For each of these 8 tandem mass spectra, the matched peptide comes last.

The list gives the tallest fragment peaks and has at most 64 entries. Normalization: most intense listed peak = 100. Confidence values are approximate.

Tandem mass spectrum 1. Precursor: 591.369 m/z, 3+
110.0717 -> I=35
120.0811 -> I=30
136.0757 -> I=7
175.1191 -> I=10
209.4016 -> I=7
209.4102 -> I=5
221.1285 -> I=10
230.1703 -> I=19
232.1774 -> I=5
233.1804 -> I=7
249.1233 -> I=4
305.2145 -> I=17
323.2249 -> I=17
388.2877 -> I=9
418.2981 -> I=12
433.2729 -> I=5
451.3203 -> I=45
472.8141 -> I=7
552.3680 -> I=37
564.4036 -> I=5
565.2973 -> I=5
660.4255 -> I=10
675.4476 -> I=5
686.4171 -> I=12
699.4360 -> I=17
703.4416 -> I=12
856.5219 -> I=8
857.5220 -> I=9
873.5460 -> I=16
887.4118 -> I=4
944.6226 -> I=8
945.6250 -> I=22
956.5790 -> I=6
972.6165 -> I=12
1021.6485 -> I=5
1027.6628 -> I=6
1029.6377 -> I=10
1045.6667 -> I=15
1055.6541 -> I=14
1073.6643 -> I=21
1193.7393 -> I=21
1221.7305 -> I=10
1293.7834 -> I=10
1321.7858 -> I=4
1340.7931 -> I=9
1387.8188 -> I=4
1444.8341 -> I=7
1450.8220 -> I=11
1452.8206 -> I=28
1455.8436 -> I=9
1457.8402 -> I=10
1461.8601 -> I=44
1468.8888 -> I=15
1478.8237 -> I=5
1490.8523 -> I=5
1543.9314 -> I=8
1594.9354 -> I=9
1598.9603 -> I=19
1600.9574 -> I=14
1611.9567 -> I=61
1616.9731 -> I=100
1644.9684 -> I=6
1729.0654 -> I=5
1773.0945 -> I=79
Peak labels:
120.0811: Imm-F
305.2145: cleaved tag
451.3203: y(1)
552.3680: y(2)
675.4476: a(3)
686.4171: b(3)-NH3
699.4360: y(3)
703.4416: b(3)
856.5219: b(5)-NH3
873.5460: b(5)
944.6226: a(6)
956.5790: y(6)
972.6165: b(6)
1045.6667: a(7)
1055.6541: b(7)-H2O
1073.6643: b(7)
1293.7834: y(9)-H2O
1321.7858: b(9)
Peptide call: (tmtpro)-RLELGVTFTK(tmtpro)
Confidence: 99%
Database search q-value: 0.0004
From protein: glycogenin glucosyltransferase (GYG2, A0A9F2QZA6)
Residues: 79-88
Measured neutral mass: 1771.085 Da
Order not fixed by the main ion series: R1-E3

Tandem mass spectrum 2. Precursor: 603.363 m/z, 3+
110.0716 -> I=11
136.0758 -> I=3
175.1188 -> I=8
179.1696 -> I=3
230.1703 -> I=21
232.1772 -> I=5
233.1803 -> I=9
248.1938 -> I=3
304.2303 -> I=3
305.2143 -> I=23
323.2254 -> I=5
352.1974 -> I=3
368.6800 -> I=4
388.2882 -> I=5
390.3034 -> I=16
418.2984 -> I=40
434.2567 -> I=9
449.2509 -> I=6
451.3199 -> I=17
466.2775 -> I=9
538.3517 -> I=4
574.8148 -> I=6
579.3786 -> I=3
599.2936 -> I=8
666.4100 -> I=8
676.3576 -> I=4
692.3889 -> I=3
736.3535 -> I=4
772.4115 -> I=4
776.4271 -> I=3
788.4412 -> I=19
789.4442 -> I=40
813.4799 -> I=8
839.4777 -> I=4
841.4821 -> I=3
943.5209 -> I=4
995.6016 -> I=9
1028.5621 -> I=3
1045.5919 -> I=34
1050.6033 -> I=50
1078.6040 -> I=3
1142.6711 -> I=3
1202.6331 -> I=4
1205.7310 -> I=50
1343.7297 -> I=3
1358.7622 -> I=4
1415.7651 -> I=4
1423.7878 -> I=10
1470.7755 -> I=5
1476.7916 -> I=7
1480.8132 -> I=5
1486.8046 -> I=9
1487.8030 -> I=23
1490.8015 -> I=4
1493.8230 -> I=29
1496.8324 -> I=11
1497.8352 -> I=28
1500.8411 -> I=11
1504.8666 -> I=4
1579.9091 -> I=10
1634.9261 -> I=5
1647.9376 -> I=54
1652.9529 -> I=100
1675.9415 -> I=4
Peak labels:
305.2143: cleaved tag
434.2567: b(1)
451.3199: y(1)
579.3786: y(2)
666.4100: y(3)
813.4799: y(4)
995.6016: b(3)
1142.6711: b(4)
Peptide call: (tmtpro)-EK(tmtpro)EFSQK(tmtpro)
Confidence: 90%
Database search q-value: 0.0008
From protein: Leucine-rich repeat-containing protein 39 (LRRC39, A0A9F5MP98)
Residues: 44-50
Measured neutral mass: 1807.067 Da
Order not fixed by the main ion series: K2-E3

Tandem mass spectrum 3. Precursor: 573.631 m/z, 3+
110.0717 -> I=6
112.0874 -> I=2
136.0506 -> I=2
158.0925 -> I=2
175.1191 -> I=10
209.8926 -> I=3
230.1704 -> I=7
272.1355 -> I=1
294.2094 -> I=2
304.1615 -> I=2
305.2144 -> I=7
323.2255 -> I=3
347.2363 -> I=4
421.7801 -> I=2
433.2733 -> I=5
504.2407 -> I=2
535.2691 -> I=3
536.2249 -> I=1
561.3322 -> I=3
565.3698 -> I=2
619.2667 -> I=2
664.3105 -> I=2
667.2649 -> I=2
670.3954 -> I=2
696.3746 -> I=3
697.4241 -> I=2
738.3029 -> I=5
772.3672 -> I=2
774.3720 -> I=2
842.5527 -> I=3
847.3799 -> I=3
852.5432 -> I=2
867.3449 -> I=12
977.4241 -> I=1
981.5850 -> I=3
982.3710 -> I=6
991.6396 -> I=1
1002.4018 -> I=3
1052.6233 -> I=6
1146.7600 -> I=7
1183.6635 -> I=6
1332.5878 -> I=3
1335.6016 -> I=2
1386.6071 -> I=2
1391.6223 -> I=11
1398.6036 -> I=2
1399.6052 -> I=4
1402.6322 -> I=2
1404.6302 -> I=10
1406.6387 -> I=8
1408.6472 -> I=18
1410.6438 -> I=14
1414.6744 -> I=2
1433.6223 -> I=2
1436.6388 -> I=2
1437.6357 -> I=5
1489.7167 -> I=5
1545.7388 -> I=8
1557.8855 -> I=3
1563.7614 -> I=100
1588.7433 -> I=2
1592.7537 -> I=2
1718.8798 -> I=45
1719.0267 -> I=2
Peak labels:
112.0874: Imm-R-NH3
158.0925: y(1)-NH3
175.1191: y(1)
272.1355: y(2)-NH3
305.2144: cleaved tag
536.2249: y(4)
667.2649: y(5)
738.3029: y(6)
852.5432: b(2)
867.3449: y(7)
981.5850: b(3)
982.3710: y(8)
1052.6233: b(4)
1183.6635: b(5)
1718.8798: precursor
Peptide call: (tmtpro)-K(tmtpro)DEAMC(cam)SNR
Confidence: 90%
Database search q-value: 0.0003
From protein: Basement membrane-specific heparan sulfate proteoglycan core protein (HSPG2, A0A9F5JAX4)
Residues: 365-373
Measured neutral mass: 1717.871 Da
Order not fixed by the main ion series: C6-N8

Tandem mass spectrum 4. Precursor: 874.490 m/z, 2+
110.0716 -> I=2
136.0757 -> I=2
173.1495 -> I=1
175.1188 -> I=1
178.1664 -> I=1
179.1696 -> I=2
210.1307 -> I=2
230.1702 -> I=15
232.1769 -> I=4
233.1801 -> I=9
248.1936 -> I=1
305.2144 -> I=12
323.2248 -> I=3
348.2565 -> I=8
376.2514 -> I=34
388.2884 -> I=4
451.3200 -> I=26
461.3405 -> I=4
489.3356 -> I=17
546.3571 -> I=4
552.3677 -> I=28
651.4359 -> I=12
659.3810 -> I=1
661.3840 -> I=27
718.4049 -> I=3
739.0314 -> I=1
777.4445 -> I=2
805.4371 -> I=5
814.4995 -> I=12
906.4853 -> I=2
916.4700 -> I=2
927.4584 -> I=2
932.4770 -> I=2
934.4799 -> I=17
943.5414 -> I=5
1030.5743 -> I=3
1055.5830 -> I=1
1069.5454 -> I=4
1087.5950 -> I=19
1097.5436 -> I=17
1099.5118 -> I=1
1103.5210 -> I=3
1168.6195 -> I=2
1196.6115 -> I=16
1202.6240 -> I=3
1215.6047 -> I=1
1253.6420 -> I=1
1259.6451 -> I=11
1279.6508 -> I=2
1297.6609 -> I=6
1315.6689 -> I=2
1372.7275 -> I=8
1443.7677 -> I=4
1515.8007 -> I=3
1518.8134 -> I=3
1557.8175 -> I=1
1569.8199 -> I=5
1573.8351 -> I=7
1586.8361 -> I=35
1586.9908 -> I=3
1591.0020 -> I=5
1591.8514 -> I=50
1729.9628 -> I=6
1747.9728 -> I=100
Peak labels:
136.0757: Imm-Y
305.2144: cleaved tag
348.2565: a(1)
376.2514: b(1)
451.3200: y(1)
461.3405: a(2)
489.3356: b(2)
546.3571: b(3)
552.3677: y(2)
651.4359: y(3)
661.3840: b(4)
718.4049: b(5)
777.4445: a(6)
805.4371: b(6)
814.4995: y(4)
906.4853: a(7)
916.4700: b(7)-H2O
934.4799: b(7)
943.5414: y(5)
1030.5743: y(6)
1069.5454: a(8)
1087.5950: y(7)
1097.5436: b(8)
1168.6195: a(9)
1196.6115: b(9)
1202.6240: y(8)
1259.6451: y(9)
1279.6508: b(10)-H2O
1297.6609: b(10)
1372.7275: y(10)
1747.9728: precursor
Peptide call: (tmtpro)-AIGDGSEYVTK(tmtpro)
Confidence: 99%
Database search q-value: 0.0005
From protein: Cilia- and flagella-associated protein 36 (CFAP36, A0A9F2R1T7)
Residues: 246-256
Measured neutral mass: 1746.965 Da
Order not fixed by the main ion series: none

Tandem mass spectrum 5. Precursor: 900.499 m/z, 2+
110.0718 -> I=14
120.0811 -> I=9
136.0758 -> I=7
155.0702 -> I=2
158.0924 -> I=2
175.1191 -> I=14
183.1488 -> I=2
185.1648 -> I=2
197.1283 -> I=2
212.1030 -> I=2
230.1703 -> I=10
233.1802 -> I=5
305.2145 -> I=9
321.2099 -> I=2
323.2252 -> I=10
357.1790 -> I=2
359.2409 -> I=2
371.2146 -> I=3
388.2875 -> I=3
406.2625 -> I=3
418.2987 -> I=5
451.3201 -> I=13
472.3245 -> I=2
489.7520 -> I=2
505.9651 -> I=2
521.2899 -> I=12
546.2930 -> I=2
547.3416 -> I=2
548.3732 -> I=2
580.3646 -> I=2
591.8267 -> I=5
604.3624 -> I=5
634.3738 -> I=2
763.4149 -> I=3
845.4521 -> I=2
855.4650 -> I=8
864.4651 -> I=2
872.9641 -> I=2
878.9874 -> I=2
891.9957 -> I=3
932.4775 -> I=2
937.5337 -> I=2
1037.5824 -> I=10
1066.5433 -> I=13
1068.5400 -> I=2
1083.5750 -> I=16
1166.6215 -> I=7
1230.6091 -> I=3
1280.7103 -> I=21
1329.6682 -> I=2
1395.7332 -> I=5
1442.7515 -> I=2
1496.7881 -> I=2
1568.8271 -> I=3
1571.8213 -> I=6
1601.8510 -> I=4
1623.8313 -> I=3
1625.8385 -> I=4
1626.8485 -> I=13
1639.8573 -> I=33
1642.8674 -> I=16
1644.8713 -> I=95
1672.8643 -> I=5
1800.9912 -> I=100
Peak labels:
136.0758: Imm-Y
158.0924: y(1)-NH3
175.1191: y(1)
305.2145: cleaved tag
359.2409: y(3)
406.2625: b(1)
472.3245: y(4)
521.2899: b(2)
634.3738: b(3)
763.4149: b(4)
864.4651: b(5)
1037.5824: y(9)
1066.5433: b(7)
1166.6215: y(10)
Peptide call: (tmtpro)-TDIETMAYVLLAR
Confidence: 99%
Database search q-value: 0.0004
From protein: Alpha-2-macroglobulin-like protein 1 (LOC103068213, A0A9F5JCC4)
Residues: 52-64
Measured neutral mass: 1798.983 Da
Order not fixed by the main ion series: M6-A7, Y8-V9, L11-A12

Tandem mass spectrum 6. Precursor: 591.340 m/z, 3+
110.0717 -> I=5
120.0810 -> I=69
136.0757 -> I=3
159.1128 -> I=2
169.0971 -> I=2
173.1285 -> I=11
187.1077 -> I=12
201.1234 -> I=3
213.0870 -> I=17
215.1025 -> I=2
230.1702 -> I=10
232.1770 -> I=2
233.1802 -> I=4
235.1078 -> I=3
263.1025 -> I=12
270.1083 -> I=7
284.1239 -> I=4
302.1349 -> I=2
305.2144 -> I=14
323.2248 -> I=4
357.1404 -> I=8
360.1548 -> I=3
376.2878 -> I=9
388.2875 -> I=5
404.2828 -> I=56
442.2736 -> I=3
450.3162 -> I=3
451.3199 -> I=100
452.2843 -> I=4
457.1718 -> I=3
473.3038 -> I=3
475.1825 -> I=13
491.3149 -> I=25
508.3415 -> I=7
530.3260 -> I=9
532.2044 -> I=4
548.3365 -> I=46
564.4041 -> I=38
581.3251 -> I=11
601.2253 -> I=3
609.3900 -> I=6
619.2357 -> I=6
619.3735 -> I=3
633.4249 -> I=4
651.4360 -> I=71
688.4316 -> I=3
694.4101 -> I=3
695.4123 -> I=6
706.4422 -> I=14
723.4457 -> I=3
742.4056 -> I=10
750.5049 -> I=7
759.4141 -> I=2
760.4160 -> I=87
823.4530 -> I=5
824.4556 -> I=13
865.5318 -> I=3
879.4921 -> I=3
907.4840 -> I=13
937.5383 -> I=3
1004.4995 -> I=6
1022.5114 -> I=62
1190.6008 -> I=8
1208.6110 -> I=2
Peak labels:
120.0810: Imm-F
159.1128: int. VS-CO
169.0971: int. VS-H2O
173.1285: int. SL-CO
187.1077: int. VS
201.1234: int. SL
213.0870: int. PD
215.1025: int. DV
235.1078: int. DF-CO
263.1025: int. DF
270.1083: int. GPD
284.1239: int. DVS-H2O
302.1349: int. DVS
305.2144: cleaved tag
357.1404: int. SGPD
360.1548: int. PDF
376.2878: a(1)
404.2828: b(1)
451.3199: y(1)
473.3038: b(2)-H2O
475.1825: int. PDFD
491.3149: b(2)
530.3260: b(3)-H2O
548.3365: b(3)
564.4041: y(2)
633.4249: y(3)-H2O
651.4360: y(3)
742.4056: b(5)-H2O
750.5049: y(4)
760.4160: b(5)
865.5318: y(5)
879.4921: a(6)
907.4840: b(6)
1004.4995: b(7)-H2O
1022.5114: b(7)
1190.6008: b(9)-H2O
1208.6110: b(9)
Peptide call: (tmtpro)-VSGPDFDVSLK(tmtpro)
Confidence: 99%
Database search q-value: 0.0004
From protein: LOW QUALITY PROTEIN: neuroblast differentiation-associated protein AHNAK-like (LOC103063636, A0A9F5N5L0)
Residues: 3767-3777
Measured neutral mass: 1770.998 Da
Order not fixed by the main ion series: P4-D5

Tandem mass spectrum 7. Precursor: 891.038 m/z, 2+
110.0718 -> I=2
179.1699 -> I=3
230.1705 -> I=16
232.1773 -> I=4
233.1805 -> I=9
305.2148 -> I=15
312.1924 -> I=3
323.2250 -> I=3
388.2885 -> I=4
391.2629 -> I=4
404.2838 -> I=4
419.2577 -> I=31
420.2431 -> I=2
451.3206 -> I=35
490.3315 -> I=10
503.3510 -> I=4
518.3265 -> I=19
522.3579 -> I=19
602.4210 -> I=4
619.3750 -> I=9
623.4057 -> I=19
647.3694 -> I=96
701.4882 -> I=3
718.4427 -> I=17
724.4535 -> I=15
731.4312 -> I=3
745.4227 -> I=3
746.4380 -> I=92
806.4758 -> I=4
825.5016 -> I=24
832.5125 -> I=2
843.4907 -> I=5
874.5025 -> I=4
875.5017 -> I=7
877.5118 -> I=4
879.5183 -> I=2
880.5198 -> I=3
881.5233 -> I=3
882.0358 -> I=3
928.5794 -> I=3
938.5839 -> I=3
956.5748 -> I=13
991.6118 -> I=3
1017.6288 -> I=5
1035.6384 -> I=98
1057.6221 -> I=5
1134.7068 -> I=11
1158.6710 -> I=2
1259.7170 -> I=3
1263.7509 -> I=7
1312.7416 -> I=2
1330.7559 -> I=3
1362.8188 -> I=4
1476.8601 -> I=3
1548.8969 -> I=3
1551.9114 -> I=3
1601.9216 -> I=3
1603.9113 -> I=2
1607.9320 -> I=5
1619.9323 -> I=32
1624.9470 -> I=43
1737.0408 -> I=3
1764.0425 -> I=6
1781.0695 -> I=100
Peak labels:
305.2148: cleaved tag
312.1924: int. PIT
391.2629: a(1)
419.2577: b(1)
451.3206: y(1)
490.3315: a(2)
518.3265: b(2)
522.3579: y(2)
619.3750: a(3)
623.4057: y(3)
647.3694: b(3)
718.4427: a(4)
724.4535: y(4)
746.4380: b(4)
825.5016: y(5)
843.4907: b(5)
882.0358: precursor-H2O^2
928.5794: a(6)
938.5839: y(6)
956.5748: b(6)
1017.6288: y(7)-H2O
1035.6384: y(7)
1057.6221: b(7)
1134.7068: y(8)
1158.6710: b(8)
1259.7170: b(9)
1263.7509: y(9)
1312.7416: b(10)-H2O
1330.7559: b(10)
1362.8188: y(10)
1781.0695: precursor
Peptide call: (tmtpro)-NVEVPITTTAK(tmtpro)
Confidence: 99%
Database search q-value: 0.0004
From protein: Rab3 GTPase-activating protein non-catalytic subunit (RAB3GAP2, A0A9F5IRE1)
Residues: 1068-1078
Measured neutral mass: 1780.061 Da
Order not fixed by the main ion series: none

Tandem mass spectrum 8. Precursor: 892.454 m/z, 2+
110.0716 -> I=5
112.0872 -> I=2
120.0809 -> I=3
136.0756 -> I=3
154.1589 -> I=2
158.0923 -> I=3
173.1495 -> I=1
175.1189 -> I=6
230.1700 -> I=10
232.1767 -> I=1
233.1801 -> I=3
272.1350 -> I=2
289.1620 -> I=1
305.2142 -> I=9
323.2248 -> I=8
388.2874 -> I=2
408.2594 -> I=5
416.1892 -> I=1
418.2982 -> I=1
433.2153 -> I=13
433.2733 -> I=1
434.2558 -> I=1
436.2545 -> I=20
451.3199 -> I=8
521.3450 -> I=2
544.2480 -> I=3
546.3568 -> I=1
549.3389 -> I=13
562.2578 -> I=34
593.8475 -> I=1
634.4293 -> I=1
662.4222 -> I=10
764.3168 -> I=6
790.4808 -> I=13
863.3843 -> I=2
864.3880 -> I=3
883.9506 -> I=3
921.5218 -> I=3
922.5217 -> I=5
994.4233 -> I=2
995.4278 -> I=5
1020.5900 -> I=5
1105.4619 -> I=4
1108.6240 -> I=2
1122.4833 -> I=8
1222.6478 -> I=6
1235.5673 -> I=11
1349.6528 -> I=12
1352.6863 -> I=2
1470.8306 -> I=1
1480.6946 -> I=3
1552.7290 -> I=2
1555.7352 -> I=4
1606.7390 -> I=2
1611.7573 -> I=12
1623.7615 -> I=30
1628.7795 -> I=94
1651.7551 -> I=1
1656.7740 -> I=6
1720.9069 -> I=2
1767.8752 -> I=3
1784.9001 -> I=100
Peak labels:
112.0872: Imm-R-NH3
158.0923: y(1)-NH3
175.1189: y(1)
272.1350: y(3)-NH3
289.1620: y(3)
305.2142: cleaved tag
408.2594: a(1)
416.1892: y(5)-NH3
433.2153: y(5)
436.2545: b(1)
521.3450: a(2)
544.2480: y(6)-H2O
549.3389: b(2)
562.2578: y(6)
634.4293: a(3)
662.4222: b(3)
764.3168: y(8)
790.4808: b(4)
863.3843: y(9)
921.5218: b(5)
994.4233: y(10)
1020.5900: b(6)
1105.4619: y(11)-NH3
1122.4833: y(11)
1222.6478: b(8)
1235.5673: y(12)
Peptide call: (tmtpro)-MLLQMVSDEGSGGR
Confidence: 99%
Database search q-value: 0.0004
From protein: Procollagen C-endopeptidase enhancer 1 isoform X1 (PCOLCE, A0A9F5N041)
Residues: 53-66
Measured neutral mass: 1782.893 Da
Order not fixed by the main ion series: S7-D8, G10-S11

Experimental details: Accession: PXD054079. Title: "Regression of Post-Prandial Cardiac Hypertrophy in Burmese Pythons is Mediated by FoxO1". The sample was obtained from Python bivittatus. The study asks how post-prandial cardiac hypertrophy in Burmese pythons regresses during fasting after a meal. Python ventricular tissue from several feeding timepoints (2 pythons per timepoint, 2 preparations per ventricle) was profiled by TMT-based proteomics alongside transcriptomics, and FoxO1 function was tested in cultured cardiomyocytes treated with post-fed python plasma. Protein cleavage by trypsin. MS/MS acquired on Q Exactive HF-X. Charge deconvolution was applied to those fragments whose charge was readable.